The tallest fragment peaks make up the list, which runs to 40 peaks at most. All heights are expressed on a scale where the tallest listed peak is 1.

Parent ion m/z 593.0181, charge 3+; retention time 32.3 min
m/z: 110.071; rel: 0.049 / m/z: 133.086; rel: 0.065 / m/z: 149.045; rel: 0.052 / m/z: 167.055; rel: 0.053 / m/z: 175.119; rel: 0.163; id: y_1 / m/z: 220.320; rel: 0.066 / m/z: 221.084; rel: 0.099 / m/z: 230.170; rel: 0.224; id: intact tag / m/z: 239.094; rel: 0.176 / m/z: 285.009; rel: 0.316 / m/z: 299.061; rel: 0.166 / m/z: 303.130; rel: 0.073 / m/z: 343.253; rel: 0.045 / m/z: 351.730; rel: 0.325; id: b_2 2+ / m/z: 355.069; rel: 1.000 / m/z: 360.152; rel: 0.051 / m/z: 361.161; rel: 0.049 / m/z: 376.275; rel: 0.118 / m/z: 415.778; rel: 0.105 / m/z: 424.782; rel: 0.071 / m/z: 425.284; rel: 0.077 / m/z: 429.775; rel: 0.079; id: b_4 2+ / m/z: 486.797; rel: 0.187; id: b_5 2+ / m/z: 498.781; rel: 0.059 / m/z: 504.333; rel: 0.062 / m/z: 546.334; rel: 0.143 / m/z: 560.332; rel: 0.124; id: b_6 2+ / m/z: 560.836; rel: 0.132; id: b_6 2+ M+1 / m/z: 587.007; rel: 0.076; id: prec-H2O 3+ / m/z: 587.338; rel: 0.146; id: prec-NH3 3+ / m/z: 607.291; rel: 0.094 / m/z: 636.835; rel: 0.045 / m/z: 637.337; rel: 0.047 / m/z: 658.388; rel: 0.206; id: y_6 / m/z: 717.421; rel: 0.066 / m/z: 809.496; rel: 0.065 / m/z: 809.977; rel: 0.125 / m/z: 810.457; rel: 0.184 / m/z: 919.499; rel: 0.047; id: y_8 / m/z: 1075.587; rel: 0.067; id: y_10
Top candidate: (tmt)-K(tmt)DGVNFPVSVTR
Estimated probability: 90%
PTMs: a TMT 6/10/11-plex tag on the N-terminus and a TMT 6/10/11-plex tag on K1; Molecular formula: C74[13C]8H135N19[15N]2O22; Calculated monoisotopic mass: 1776.0300 Da; Intensity explained: 34%; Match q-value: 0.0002; Observed mass: 1776.032 Da

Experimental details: Origin (species): Oceanidesulfovibrio marinus. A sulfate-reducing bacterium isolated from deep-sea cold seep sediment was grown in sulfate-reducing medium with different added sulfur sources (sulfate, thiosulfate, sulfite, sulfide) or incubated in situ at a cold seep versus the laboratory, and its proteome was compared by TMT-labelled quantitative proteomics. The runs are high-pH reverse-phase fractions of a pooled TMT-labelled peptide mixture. Experimental condition: run type: fraction series; strain: CS1; material: cells. Digestion: trypsin. Fragmentation by HCD; spectra measured on Q Exactive Plus.